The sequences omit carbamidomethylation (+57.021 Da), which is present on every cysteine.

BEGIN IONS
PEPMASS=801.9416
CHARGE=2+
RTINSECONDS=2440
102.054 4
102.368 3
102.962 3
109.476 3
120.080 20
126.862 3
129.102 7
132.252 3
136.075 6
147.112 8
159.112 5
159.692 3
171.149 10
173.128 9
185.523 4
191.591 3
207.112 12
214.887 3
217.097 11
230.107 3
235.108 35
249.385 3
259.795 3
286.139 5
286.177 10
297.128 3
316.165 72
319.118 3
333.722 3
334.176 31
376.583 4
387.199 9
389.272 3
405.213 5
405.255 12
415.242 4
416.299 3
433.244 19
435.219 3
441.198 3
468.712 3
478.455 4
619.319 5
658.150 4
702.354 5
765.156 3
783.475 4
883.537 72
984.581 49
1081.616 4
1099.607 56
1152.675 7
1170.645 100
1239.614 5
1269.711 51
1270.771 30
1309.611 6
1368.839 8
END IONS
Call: FSVVADTPELQRIK 0.99
Molecular formula: C72H119N19O22
Precursor mass error: -5.6 ppm
Explained intensity: 73%
Bond coverage: 8 of 13
From protein: LIM and SH3 domain protein 1 (LASP1, Q14847)
Position in protein: 98-111
Precursor neutral mass: 1601.869 Da
Order not fixed by the main ion series: F1-S2, P8-Q11, R12-I13
Identified fragments:
- 1170.65: y(10)
- 316.17: b(3)-18
- 883.54: y(7)
- 1099.61: y(9)
- 1269.71: y(11)
- 984.58: y(8)
- 235.11: b(2)
- 334.18: b(3)
- 120.08: imm(F)
- 433.24: b(4)
- 207.11: a(2)
- 217.10: b(2)-18
- 286.18: internal SVV
- 147.11: y(1)
- 129.10: y(1)-18
- 286.14: internal VAD
- 102.05: imm(E)
- 416.30: y(3)

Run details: The sample derives from Homo sapiens. Peptides were fragmented with HCD.